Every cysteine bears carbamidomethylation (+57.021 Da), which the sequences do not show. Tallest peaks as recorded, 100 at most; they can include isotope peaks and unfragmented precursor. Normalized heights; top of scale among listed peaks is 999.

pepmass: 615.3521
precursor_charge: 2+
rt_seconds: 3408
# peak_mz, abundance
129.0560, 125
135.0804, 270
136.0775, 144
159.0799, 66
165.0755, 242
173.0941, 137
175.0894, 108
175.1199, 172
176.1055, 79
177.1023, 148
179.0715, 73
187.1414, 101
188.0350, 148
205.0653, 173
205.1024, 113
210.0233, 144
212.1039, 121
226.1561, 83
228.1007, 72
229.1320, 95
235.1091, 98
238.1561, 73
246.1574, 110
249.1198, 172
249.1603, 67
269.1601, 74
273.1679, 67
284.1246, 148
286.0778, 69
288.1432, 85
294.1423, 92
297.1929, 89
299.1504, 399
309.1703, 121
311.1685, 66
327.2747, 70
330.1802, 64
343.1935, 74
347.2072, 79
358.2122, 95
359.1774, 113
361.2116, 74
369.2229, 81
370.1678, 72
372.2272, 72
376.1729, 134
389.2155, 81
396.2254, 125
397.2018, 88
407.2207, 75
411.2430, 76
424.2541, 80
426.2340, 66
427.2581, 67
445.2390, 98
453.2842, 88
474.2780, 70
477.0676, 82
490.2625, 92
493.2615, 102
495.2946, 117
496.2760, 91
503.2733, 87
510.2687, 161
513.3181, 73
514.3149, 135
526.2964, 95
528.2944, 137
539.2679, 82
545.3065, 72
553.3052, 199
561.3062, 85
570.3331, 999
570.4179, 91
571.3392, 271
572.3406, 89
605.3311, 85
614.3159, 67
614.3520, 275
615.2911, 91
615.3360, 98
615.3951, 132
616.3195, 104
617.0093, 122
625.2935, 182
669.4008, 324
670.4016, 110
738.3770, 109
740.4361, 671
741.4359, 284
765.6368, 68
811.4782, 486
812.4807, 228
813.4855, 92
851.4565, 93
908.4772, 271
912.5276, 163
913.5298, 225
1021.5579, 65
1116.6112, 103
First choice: LGFTAAVGPGLAR
ID confidence: 99%
Chemical formula: C56H92N16O15
Monoisotopic mass: 1228.6928 Da
Error: -2.6 ppm
From protein: Uncharacterized protein (CHLRE_14g633950v5, A0A2K3CYY1)
Organism: Chlamydomonas reinhardtii
Observed mass: 1228.690 Da
Identified fragments: {"175.1199": "y1", "246.1574": "y2", "513.3181": "y5", "570.3331": "y6", "669.4008": "y7", "740.4361": "y8", "811.4782": "y9", "912.5276": "y10", "1116.6112": "y12", "490.2625": "b5", "561.3062": "b6", "229.1320": "y2-NH3", "553.3052": "y6-NH3", "212.1039": "GPG internal", "311.1685": "VGPG internal", "571.3392": "y6 isotope", "572.3406": "y6 2nd isotope", "670.4016": "y7 isotope", "741.4359": "y8 isotope", "812.4807": "y9 isotope", "813.4855": "y9 2nd isotope"}

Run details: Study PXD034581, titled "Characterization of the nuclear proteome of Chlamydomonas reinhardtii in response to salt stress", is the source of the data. The analysed material came from Chlamydomonas reinhardtii. The peptides come from proteins digested with trypsin. The instrument in this experiment was maXis.